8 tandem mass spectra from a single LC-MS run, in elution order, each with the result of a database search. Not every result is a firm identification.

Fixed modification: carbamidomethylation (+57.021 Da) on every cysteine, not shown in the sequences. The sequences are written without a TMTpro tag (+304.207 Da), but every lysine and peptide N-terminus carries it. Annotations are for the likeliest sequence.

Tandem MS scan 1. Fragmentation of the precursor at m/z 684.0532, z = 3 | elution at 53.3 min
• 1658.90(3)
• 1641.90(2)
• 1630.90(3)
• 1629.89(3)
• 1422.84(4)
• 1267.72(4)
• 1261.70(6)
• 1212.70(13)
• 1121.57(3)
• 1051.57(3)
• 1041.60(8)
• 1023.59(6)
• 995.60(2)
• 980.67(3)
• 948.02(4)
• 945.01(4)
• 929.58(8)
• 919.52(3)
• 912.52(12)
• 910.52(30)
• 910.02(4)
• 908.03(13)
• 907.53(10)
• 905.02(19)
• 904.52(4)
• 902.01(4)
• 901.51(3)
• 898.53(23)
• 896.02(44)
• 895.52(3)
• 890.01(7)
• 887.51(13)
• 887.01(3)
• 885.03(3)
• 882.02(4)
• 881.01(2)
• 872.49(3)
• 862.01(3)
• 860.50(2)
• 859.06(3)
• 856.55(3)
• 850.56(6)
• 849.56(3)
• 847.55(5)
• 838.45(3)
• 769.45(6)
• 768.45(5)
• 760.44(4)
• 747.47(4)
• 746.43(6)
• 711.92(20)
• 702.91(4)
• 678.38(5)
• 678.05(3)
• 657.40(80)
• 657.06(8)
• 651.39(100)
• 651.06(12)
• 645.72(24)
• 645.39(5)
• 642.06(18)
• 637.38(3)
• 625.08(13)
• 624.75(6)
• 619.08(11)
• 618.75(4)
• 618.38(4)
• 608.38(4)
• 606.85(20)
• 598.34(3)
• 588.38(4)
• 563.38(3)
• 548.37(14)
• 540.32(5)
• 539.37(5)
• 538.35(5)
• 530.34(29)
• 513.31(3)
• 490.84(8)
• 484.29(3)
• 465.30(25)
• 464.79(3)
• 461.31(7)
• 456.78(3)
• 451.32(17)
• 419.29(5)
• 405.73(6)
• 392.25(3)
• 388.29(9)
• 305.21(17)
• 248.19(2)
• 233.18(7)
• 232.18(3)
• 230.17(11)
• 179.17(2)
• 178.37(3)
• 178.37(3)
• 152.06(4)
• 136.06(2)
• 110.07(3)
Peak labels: {"tag ion": 305.21, "y1": 451.32, "y5-NH3 2+": 456.78, "b1": 461.31, "y5 2+": 465.30, "b2-H3PO4": 530.34, "y2": 548.37, "y8-NH3 2+": 598.34, "y8 2+": 606.85, "precursor-H3PO4 3+": 651.39, "precursor-H2O 3+": 678.05, "precursor-NH3 3+": 678.38, "b10-H3PO4 2+": 702.91, "y10 2+": 711.92, "y11-H3PO4 2+": 746.43, "b4": 838.45, "y5": 929.58, "b7-H3PO4": 1023.59, "y6-NH3": 1041.60, "b7": 1121.57, "y8": 1212.70, "y10": 1422.84}
Match: RS[Phospho]PLPGEPQRPK - 99%
Calculated mass: 2049.1382 Da | Protein's organism: Mus musculus

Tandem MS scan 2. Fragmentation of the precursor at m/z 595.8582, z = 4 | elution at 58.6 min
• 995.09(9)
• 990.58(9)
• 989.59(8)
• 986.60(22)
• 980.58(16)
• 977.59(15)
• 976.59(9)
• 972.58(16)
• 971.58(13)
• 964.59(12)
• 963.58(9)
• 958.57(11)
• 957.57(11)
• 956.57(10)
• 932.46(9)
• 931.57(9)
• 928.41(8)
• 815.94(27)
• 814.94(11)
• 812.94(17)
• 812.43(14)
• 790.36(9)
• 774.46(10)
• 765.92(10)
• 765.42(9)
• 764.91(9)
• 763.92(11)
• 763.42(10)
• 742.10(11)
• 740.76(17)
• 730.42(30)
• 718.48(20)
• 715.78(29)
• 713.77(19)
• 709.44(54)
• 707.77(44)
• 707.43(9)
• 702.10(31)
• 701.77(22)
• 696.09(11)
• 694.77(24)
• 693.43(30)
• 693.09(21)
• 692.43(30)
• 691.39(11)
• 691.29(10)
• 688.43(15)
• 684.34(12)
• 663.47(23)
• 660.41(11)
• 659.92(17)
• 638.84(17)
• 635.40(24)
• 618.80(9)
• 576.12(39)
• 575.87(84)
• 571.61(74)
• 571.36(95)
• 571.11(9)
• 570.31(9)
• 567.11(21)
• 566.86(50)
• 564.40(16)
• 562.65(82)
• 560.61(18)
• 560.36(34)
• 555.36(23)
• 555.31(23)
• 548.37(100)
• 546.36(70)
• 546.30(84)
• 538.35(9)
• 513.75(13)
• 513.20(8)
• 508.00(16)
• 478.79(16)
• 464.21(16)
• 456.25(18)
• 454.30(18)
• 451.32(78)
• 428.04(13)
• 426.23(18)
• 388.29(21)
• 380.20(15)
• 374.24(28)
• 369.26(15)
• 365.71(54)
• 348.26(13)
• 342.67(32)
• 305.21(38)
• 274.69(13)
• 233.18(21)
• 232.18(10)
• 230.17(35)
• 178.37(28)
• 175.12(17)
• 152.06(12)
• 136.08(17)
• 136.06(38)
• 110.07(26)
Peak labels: {"tag ion": 305.21, "b1 2+": 369.26, "y1": 451.32, "b3-H3PO4 2+": 454.30, "y2": 538.35, "precursor-H3PO4 4+": 571.36, "precursor-H3PO4 4+ 13C": 571.61, "y3": 635.40, "y7 2+": 659.92, "y8 2+": 688.43, "y4": 692.43, "y9-NH3 2+": 763.42, "y9-NH3 2+ 13C": 763.92}
Match: KTS[Phospho]GPPKGPSK - 75%; or KT[Phospho]SGPPKGPSK - 10%
These differ only in where the modification sits.
Protein's organism: Mus musculus

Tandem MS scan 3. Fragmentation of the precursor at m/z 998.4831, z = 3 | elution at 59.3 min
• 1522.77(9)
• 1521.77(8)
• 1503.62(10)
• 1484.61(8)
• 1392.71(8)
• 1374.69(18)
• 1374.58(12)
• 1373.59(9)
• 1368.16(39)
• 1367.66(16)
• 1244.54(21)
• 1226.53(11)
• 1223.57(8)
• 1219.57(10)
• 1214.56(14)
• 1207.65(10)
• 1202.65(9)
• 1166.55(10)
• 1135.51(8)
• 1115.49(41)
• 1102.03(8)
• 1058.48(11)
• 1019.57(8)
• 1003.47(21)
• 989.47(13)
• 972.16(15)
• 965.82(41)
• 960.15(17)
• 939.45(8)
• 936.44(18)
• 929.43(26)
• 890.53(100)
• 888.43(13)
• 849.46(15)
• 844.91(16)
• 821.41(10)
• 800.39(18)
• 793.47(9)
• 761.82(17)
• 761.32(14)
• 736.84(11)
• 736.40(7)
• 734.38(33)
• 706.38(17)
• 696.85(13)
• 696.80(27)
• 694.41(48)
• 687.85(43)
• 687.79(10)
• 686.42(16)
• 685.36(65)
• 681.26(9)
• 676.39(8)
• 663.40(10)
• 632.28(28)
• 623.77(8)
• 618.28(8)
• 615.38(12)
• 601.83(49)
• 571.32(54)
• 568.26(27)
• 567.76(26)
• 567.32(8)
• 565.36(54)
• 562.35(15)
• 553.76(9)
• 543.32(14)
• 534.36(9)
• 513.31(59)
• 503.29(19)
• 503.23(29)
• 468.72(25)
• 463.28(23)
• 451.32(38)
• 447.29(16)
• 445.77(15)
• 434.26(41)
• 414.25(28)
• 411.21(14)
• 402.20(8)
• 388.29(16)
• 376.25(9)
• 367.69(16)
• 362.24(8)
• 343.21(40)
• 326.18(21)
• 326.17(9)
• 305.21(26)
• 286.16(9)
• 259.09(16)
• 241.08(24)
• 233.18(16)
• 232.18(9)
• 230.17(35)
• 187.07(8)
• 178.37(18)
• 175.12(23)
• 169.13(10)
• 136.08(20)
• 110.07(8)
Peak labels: {"tag ion": 305.21, "EPV internal": 326.17, "b1": 362.24, "y5 2+": 445.77, "y1": 451.32, "b2": 463.28, "b7 2+": 503.29, "a3": 534.36, "b3": 562.35, "y2": 565.36, "b8 2+": 567.32, "b9-H3PO4 2+": 601.83, "b4": 663.40, "y3-H2O": 676.39, "b11-H3PO4 2+": 687.85, "y3": 694.41, "b11 2+": 736.84, "y4": 793.47, "b14-H3PO4 2+": 844.91, "b6": 849.46, "b15-H3PO4 2+": 888.43, "y5": 890.53, "precursor-H3PO4 3+": 965.82, "b17-H3PO4 2+": 1003.47, "y6": 1019.57, "b9-H3PO4": 1202.65, "y8": 1207.65, "b11-H3PO4": 1374.69, "y11": 1521.77, "y11 13C": 1522.77}
Match: GTVTGERQS[Phospho]GDGQESTEPVENK - 99%
Calculated mass: 2992.4272 Da | Protein's organism: Mus musculus

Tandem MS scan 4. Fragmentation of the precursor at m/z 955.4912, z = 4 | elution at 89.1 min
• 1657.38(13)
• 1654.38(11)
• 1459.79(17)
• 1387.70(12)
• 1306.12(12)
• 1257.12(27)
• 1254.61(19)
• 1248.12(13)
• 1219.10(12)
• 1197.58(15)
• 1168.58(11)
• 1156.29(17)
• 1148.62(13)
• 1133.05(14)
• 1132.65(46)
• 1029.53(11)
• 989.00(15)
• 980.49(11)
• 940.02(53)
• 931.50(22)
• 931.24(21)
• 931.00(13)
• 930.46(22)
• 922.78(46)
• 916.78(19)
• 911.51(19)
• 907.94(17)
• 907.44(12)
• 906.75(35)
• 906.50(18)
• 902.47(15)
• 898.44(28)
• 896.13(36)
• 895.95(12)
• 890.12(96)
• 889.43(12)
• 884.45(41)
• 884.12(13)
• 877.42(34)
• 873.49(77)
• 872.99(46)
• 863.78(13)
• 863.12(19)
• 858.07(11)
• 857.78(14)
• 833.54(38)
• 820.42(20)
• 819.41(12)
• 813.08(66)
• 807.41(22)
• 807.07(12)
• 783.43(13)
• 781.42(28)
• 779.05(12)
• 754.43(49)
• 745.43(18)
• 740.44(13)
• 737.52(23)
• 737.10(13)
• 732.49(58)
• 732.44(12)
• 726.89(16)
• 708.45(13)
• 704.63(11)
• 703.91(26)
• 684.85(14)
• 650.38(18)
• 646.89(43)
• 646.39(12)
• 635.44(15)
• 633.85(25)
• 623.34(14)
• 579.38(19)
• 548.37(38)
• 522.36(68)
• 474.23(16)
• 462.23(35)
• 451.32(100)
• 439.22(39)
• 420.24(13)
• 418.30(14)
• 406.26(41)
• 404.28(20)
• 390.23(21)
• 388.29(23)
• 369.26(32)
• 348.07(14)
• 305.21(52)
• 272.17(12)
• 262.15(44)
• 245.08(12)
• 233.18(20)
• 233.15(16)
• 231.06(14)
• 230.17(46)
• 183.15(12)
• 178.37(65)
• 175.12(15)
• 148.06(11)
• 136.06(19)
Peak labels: {"tag ion": 305.21, "b1": 406.26, "y1": 451.32, "y2": 522.36, "y3": 635.44, "b6 2+": 646.89, "b7 2+": 703.91, "y4": 732.49, "b8-H2O 2+": 745.43, "b8 2+": 754.43, "y5": 833.54, "b11-H3PO4 2+": 872.99, "b11-H3PO4 2+ 13C": 873.49, "precursor-H3PO4 4+": 931.00, "precursor-H3PO4 4+ 13C": 931.24, "precursor-H3PO4 4+ 13C2": 931.50, "y15-H3PO4 2+": 940.02, "y15-NH3 2+": 980.49, "y15 2+": 989.00, "y8": 1132.65, "y11": 1459.79}
Match: TPEKLDNTPAS[Phospho]PPRS[Phospho]PTEPSDTPIAK - 70%; or TPEKLDNT[Phospho]PASPPRS[Phospho]PTEPSDTPIAK - 15%; or TPEKLDNTPAS[Phospho]PPRSPT[Phospho]EPSDTPIAK - 5%
These differ only in where the modification sits.
Protein's organism: Mus musculus

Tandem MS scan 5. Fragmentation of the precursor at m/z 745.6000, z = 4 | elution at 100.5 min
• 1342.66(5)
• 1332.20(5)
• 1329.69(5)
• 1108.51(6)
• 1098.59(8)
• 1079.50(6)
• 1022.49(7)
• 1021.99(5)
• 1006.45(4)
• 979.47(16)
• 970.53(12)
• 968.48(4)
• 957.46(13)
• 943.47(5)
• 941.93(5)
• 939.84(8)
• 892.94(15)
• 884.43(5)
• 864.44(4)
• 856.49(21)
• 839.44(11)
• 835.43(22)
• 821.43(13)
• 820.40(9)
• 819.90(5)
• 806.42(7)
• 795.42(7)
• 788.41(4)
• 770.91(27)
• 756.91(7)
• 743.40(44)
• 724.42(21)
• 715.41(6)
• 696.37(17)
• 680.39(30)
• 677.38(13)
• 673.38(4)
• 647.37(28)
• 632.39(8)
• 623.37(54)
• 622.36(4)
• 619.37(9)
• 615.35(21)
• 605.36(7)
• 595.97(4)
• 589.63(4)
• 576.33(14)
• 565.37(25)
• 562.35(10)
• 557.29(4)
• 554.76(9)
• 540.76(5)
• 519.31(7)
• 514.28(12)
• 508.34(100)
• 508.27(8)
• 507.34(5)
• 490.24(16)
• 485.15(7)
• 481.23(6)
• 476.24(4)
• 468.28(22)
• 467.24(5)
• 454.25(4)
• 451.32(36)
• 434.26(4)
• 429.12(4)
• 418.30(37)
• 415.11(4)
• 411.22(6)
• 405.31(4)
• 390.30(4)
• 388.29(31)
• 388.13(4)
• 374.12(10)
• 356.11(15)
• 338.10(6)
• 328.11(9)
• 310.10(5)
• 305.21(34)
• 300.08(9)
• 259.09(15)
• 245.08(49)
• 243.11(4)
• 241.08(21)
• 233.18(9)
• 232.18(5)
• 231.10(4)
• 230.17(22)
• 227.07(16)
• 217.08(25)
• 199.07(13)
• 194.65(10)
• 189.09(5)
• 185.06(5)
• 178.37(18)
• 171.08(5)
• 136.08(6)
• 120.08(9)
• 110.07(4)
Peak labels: {"imm F": 120.08, "tag ion": 305.21, "EDE-H2O internal": 356.11, "EDE internal": 374.12, "a1": 390.30, "y5-H2O 2+": 411.22, "b1": 418.30, "y1": 451.32, "y2": 508.34, "b2": 565.37, "y3-H2O": 605.36, "y3": 623.37, "DEK internal": 677.38, "b3": 680.39, "y4": 724.42, "b8-H3PO4 2+": 770.91, "b4": 795.42, "DEKE internal": 806.42, "b8 2+": 819.90, "b8 2+ 13C": 820.40, "y5-H2O": 821.43, "b9-H3PO4 2+": 835.43, "y5": 839.44, "b5-H3PO4": 864.44, "b10-H3PO4 2+": 892.94, "b10 2+": 941.93, "y11-NH3 2+": 943.47, "b11-H3PO4 2+": 957.46, "y6": 968.48, "b6-H3PO4": 979.47, "b11 2+": 1006.45, "b12-H3PO4 2+": 1021.99, "b12-H3PO4 2+ 13C": 1022.49, "b7-H3PO4": 1108.51}
Match: LFDDS[Phospho]DEKEDEEDTDGK - 99%
Calculated mass: 2978.3739 Da | Protein's organism: Mus musculus

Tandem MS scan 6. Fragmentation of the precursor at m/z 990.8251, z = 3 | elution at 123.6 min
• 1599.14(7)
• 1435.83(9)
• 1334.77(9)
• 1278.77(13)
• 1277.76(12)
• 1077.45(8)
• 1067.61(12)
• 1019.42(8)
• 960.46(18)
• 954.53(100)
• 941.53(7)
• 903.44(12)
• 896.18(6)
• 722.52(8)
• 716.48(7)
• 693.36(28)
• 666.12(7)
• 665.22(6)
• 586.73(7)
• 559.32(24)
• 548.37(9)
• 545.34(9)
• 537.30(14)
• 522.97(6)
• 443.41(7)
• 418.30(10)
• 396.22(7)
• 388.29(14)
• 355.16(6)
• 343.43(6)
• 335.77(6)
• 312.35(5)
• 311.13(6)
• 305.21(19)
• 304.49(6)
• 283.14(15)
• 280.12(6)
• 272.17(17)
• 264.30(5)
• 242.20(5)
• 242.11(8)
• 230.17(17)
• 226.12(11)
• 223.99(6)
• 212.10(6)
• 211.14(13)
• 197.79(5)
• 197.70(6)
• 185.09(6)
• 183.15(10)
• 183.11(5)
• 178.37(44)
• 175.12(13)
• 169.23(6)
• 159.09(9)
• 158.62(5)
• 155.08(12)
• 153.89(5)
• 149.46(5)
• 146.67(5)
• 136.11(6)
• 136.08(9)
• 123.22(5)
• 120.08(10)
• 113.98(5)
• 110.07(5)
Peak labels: {"y1": 175.12, "PGG internal": 212.10, "GPS internal": 242.11, "PGGA internal": 283.14, "tag ion": 305.21, "PGGAL internal": 396.22, "b2": 537.30, "y5": 559.32, "b4-H3PO4": 693.36, "y10": 954.53, "b6": 1019.42, "y11": 1067.61, "y13": 1277.76, "y13 13C": 1278.77, "y14": 1334.77, "y15": 1435.83}
Match: MTSS[Phospho]PMGPSSTSTGPILPGGALPTSVR - 70%; or MTS[Phospho]SPMGPSSTSTGPILPGGALPTSVR - 15%
These differ only in where the modification sits.

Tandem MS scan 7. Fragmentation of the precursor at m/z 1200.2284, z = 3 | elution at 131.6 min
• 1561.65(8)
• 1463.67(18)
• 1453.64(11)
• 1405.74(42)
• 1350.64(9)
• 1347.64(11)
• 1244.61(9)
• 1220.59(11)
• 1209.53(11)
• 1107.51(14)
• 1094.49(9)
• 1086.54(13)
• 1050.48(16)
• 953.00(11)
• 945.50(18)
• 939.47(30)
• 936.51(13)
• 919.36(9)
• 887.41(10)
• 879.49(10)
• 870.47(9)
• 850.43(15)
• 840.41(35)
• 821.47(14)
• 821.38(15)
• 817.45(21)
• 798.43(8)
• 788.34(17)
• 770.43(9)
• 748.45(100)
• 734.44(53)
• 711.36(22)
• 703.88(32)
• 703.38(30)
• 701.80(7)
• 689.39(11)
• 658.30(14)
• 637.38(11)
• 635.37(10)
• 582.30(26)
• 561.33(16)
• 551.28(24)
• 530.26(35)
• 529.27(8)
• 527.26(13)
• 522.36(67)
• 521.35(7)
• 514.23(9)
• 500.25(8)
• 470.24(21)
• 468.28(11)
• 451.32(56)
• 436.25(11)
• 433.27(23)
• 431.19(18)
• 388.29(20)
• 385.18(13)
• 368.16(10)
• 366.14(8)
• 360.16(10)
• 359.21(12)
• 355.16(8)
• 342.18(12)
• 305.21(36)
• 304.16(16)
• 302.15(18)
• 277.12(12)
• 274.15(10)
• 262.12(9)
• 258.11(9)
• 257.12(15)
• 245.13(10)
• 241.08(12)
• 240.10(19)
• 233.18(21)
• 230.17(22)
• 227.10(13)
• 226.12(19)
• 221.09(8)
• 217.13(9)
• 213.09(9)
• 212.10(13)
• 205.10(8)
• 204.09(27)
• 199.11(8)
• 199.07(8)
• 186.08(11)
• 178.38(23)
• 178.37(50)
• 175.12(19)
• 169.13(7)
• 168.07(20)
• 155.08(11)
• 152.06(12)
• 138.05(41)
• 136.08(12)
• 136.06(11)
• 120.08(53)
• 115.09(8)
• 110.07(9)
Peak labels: {"imm F": 120.08, "PGF internal": 302.15, "tag ion": 305.21, "PPF internal": 342.18, "PGFE internal": 431.19, "b1": 436.25, "y1": 451.32, "PPFQ internal": 470.24, "y2": 522.36, "PPFQG internal": 527.26, "b2": 551.28, "PPFQGM internal": 658.30, "y10 2+": 703.38, "y10 2+ 13C": 703.88, "y4": 748.45, "b5-H3PO4": 821.38, "y5": 879.49, "b5": 919.36, "y6": 936.51, "b7-H3PO4": 1050.48, "b8-H3PO4": 1107.51, "b9-H3PO4": 1220.59, "y10": 1405.74, "b11-H3PO4": 1463.67, "b11": 1561.65}
Match: MDSS[Phospho]NTQGIENPGFETTPPFQGMPEAK - 50%; or MDS[Phospho]SNTQGIENPGFETTPPFQGMPEAK - 45%
These differ only in where the modification sits.
Protein's organism: Mus musculus

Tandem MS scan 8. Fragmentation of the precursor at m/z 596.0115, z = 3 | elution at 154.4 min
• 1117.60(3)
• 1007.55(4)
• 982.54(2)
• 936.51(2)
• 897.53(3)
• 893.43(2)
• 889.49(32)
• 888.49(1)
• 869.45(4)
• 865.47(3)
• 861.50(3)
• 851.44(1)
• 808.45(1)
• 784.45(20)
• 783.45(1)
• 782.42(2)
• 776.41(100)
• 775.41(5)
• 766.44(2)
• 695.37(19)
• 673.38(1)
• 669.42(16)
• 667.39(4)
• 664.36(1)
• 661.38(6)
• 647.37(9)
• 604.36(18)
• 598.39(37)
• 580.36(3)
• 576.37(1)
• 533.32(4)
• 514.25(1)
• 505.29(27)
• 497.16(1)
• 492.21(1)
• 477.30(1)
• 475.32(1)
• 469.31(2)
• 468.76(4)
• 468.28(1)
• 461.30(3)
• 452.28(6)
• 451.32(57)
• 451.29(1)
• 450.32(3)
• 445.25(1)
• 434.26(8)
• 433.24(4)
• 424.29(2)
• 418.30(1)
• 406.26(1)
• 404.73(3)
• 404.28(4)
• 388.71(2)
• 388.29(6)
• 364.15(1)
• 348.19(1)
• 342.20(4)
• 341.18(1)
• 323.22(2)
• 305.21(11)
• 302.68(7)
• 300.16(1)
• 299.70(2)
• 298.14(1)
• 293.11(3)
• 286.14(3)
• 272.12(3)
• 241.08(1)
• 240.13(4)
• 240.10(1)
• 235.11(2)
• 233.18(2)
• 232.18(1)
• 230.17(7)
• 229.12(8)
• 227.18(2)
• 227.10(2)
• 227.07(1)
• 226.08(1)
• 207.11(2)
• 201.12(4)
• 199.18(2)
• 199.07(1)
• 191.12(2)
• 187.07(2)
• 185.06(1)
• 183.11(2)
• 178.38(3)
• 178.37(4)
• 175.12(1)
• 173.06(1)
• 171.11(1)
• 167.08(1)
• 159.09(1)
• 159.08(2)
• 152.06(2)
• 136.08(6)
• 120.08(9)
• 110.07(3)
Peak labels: {"imm F": 120.08, "DA-CO internal": 159.08, "AV internal": 171.11, "GD internal": 173.06, "DA internal": 187.07, "LL-CO internal": 199.18, "DL-CO internal": 201.12, "LL internal": 227.18, "DL internal": 229.12, "VGD internal": 272.12, "GDL internal": 286.14, "y2 2+": 299.70, "LDA internal": 300.16, "tag ion": 305.21, "DLL internal": 342.20, "a1": 406.26, "b1": 434.26, "y1": 451.32, "a2": 477.30, "b2": 505.29, "a3": 576.37, "y2": 598.39, "b3": 604.36, "b4": 661.38, "y3": 669.42, "y4-H2O": 766.44, "b5": 776.41, "y4": 784.45, "a6": 861.50, "b6": 889.49, "y5": 897.53, "b8": 1117.60}
Match: EAVGDLLDAFK - 99%
Calculated mass: 1785.0169 Da | Protein's organism: Mus musculus

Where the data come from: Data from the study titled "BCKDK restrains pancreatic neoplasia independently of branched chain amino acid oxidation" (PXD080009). The sample was taken from Mus musculus. Pancreas ground under liquid nitrogen, lysed with SDC, S-trap tryptic digestion, TMTpro 16-plex labelling, Fe-NTA phosphopeptide enrichment, nanoLC Orbitrap Fusion Lumos with FAIMS, DDA hrMS2. Recorded for this sample: material: pancreas tissue; extract: phosphopeptide enrichment (Fe-NTA). The digest was prepared with trypsin. Precursors were fragmented using HCD; instrument: Orbitrap Fusion Lumos.